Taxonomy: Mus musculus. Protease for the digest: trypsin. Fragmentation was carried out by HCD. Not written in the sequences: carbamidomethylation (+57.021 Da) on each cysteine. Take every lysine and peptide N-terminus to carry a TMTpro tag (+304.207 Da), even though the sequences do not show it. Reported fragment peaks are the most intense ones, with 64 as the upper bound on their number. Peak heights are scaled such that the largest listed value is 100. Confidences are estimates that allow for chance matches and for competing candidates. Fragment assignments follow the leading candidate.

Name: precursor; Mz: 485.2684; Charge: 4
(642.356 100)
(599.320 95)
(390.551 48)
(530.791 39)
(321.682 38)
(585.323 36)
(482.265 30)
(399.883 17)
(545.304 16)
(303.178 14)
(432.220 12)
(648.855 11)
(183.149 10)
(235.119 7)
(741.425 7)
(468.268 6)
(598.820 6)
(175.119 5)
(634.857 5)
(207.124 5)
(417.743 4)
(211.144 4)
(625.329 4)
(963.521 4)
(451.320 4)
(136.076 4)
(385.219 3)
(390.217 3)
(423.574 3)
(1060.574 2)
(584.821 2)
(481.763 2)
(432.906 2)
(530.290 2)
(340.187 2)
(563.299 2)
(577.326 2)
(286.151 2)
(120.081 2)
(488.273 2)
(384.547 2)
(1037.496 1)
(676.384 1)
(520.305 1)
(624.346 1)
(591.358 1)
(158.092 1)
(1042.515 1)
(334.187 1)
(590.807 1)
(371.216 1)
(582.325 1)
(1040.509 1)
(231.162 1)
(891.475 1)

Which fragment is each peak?
120.081 immonium F, 158.092 y1-NH3, 175.119 y1, 183.149 PL-CO internal, 207.124 PH-CO internal, 211.144 PL internal, 231.162 b1^2, 235.119 PH internal, 286.151 y2-NH3, 303.178 y2, 321.682 y5^2, 334.187 PHV internal, 340.187 PLE internal, 371.216 y6^2, 399.883 b7^3, 417.743 b4^2, 432.220 y3, 432.906 b8^3, 482.265 b5^2, 488.273 y8^2, 530.791 b6^2, 545.304 y4, 590.807 b7-NH3^2, 591.358 b2-NH3, 599.320 b7^2, 624.346 y5-H2O, 625.329 y5-NH3, 642.356 y5, 648.855 b8^2, 741.425 y6, 963.521 b5, 1060.574 b6

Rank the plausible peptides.
RFPEEPHVPLEQR [0.99]

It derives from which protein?
5'(3')-deoxyribonucleotidase, cytosolic type (Nt5c, Q9JM14), residues 31 to 43.

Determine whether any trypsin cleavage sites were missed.
Total missed: 1 (after R1).

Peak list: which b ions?
b1, b4, b5, b6, b7 and b8.